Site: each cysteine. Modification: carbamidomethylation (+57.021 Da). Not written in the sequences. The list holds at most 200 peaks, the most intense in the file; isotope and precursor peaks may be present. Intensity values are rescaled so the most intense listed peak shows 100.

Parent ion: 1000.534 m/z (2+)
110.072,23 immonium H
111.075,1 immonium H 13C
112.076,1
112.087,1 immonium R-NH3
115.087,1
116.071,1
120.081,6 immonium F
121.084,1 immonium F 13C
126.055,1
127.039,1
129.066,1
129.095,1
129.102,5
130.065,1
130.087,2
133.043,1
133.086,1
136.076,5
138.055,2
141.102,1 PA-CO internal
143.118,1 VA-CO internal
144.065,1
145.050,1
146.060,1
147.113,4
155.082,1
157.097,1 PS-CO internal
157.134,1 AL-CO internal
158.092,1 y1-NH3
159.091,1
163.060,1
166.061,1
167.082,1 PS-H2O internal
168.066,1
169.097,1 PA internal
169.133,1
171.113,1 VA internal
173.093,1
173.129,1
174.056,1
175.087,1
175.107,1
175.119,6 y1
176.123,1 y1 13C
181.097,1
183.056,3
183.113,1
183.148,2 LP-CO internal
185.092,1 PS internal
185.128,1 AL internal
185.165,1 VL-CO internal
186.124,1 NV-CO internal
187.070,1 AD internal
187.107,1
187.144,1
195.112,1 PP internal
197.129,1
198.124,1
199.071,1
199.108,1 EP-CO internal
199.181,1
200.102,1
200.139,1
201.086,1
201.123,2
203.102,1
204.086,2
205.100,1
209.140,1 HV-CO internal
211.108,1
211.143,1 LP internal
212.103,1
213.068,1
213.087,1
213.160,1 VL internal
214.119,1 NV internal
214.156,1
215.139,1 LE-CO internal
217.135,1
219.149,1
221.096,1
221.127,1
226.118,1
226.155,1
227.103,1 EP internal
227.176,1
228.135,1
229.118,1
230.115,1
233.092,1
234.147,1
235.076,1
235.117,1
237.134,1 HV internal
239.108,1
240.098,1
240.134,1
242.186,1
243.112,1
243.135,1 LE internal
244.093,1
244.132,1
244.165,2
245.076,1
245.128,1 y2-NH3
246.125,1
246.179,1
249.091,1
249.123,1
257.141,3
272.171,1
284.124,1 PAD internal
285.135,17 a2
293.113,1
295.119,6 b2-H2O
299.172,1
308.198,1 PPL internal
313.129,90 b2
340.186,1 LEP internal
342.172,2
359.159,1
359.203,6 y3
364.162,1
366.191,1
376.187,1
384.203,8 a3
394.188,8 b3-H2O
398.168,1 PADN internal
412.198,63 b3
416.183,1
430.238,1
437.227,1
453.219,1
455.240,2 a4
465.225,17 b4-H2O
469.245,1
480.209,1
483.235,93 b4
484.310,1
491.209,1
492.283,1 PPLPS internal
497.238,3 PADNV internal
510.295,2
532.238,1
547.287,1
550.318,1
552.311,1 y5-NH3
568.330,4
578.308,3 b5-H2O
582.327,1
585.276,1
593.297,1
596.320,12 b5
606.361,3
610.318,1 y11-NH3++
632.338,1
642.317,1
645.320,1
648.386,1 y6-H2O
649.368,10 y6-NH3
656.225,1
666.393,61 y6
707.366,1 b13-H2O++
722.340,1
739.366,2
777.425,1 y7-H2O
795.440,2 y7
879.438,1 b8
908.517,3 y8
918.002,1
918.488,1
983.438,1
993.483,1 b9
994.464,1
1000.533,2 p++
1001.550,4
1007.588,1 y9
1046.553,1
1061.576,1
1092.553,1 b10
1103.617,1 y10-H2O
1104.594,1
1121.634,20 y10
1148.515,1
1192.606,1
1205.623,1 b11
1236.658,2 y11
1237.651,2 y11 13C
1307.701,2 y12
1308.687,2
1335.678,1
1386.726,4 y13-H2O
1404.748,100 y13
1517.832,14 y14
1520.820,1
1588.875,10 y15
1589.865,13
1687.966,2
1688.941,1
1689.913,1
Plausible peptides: {"(+27.99)-FHVALPADNVLEPPLPSR": "90%"}
Modified residues: formylation on the N-terminus; Formula: C92H142N24O26; Intensity explained: 84%; Backbone bonds with an ion: 13 of 17; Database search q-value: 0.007; Neutral mass: 1999.053 Da; Stretches of unproven order: F1-H2, P13-L15, P16-S17

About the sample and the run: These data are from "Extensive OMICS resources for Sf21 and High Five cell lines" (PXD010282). Species in the dataset: Spodoptera frugiperda and Trichoplusia ni. Sample conditions: strain: Sf21; material: cells; extract: tryptic peptides, high pH reversed-phase prefractionated; method: MaxQuant Andromeda peak list, HCD FTMS. The digesting enzyme was trypsin. Peaks come from MaxQuant's processed lists, in which most multiply charged fragments are given as 1+.